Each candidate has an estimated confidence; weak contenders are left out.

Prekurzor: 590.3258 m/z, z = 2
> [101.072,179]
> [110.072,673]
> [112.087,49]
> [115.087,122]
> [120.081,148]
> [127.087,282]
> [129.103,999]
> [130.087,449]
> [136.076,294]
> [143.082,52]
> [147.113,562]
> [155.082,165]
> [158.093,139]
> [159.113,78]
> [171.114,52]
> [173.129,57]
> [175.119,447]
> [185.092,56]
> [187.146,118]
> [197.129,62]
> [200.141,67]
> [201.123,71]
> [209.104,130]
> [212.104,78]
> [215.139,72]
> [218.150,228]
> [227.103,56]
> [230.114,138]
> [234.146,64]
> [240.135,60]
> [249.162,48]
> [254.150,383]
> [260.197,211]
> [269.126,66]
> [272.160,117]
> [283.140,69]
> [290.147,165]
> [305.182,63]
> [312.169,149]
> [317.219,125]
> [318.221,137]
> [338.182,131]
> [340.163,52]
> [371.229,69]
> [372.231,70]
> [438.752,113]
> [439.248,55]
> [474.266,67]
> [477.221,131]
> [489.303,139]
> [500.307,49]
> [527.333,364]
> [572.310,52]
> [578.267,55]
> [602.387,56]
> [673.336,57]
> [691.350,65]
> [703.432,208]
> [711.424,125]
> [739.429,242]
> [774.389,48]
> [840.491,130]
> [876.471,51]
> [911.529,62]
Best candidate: GPNAHTITQLK
Assignment confidence: 99%
PTMs: none; Formula: C51H86N16O16; Calculated monoisotopic mass: 1178.6408 Da; Precursor mass error: -3.2 ppm; Explained intensity: 49%; Backbone bonds with an ion: 8 of 10; Organism: Neurospora crassa; Observed mass: 1178.637 Da; Residues whose order the peaks leave open: G1-P2, T8-Q9
Labelled peaks: [(101.072, "imm(Q)"), (110.072, "imm(H)"), (127.087, "a2"), (129.103, "y1-H2O"), (130.087, "y1-NH3"), (147.113, "y1"), (155.082, "b2"), (260.197, "y2"), (269.126, "b3"), (283.140, "int PNA"), (312.169, "a4"), (340.163, "b4"), (371.229, "y3-NH3"), (477.221, "b5"), (489.303, "y4"), (578.267, "b6"), (602.387, "y5"), (673.336, "b7-H2O"), (691.350, "b7"), (703.432, "y6"), (774.389, "b8-H2O"), (840.491, "y7"), (911.529, "y8")]

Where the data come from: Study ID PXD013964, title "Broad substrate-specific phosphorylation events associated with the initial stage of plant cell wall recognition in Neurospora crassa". Origin (species): Neurospora crassa. Sample conditions: strain: FGSC 2489; genotype: wild type; medium: Vogel's salts, pre-grown on 2% sucrose; treatment: D-xylose; dose: 2 mM; time: 2 minute. The sample was digested using trypsin. Acquisition was done on Q Exactive.